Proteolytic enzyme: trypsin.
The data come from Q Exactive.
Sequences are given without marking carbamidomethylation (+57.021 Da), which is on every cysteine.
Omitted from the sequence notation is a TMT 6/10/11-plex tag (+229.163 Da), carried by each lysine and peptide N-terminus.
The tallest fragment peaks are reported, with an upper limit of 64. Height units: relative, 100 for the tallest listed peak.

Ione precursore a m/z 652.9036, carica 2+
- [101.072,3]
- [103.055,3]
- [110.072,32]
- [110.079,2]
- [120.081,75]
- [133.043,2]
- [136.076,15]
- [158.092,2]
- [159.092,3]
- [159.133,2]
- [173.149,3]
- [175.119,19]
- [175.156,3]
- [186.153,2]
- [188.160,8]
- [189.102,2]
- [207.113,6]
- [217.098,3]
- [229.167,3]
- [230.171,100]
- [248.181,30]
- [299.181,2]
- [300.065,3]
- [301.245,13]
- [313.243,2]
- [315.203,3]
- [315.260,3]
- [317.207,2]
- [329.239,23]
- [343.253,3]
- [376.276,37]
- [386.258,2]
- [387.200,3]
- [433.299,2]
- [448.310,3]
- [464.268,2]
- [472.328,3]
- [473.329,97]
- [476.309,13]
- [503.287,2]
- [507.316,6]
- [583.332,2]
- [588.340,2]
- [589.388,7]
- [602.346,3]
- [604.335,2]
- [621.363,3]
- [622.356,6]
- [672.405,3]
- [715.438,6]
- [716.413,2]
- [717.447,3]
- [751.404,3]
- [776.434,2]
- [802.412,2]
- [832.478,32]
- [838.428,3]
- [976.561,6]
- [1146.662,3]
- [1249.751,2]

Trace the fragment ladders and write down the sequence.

With m/z 652.9036 and charge 2+, the precursor has a neutral mass of 1303.793 Da.

Here is the y series, read from the C-terminus and starting from water plus a proton (19.018):
y1 376.276: +357.258 = K(+229.16)
y2 473.329: +97.053 = P
y4 716.413: +243.084 = a mass that would fit D + Q, or E + N, or G + W
y6 976.561: +260.148 = a mass that would fit F + L/I
Beyond the last y ion, up to the whole peptide (MH+): 328.24 = V with the terminal +229.16

b ladder as read from the N-terminus, with a proton (1.007) as the base:
b1 329.239: +328.232 = V with the terminal +229.16
b2 476.309: +147.070 = F
b3 589.388: +113.079 = L/I
b4 717.447: +128.059 = Q
b5 832.478: +115.031 = D
End of the b ladder to MH+ - H2O: 454.31 = a mass that would fit K(+229.16) + P

This spectrum was matched to VFIQDPK, which has a computed mass of 1303.791 Da. Note that the steps do not separate L from I.

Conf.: very high, 98%
Fragment annotation: immonium Q = 101.072, immonium F = 120.081, intact tag = 230.171, a1 = 301.245, b1 = 329.239, y1 = 376.276, a2 = 448.310, y2 = 473.329, b2 = 476.309, b3 = 589.388, y4 = 716.413, b4 = 717.447, b5 = 832.478, y6 = 976.561